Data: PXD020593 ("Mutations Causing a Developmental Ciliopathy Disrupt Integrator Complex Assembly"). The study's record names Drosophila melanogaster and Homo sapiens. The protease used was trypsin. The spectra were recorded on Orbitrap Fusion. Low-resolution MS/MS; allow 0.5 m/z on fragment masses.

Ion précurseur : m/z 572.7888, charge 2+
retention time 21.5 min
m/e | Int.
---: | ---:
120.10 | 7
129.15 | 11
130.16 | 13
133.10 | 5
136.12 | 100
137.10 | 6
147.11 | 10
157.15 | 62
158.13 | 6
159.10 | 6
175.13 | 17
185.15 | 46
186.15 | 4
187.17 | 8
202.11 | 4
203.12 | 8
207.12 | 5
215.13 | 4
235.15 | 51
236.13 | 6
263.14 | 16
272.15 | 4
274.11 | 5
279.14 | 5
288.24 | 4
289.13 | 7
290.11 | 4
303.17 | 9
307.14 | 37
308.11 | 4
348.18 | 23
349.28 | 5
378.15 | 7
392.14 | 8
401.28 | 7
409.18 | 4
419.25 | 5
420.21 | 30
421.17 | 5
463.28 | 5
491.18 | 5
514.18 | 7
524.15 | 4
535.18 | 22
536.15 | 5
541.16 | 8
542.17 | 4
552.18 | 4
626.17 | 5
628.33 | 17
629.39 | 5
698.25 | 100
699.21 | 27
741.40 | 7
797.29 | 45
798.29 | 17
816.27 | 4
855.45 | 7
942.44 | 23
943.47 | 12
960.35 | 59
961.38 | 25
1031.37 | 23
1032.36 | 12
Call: LAYVYDLC(cam)K - secure, 99%
Mods: carbamidomethylation on C8
Intensity explained: 69%
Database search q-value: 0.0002
Explained peaks: 129.15 y1-H2O, 136.12 immonium Y, 147.11 y1, 157.15 a2, 185.15 b2, 289.13 y2-H2O, 307.14 y2, 348.18 b3, 419.25 a4, 420.21 y3, 421.17 y3+i, 535.18 y4, 536.15 y4+i, 698.25 y5, 699.21 y5+i, 797.29 y6, 798.29 y6+i, 942.44 y7-H2O, 943.47 y7-H2O+i, 960.35 y7, 961.38 y7+i, 1031.37 y8, 1032.36 y8+i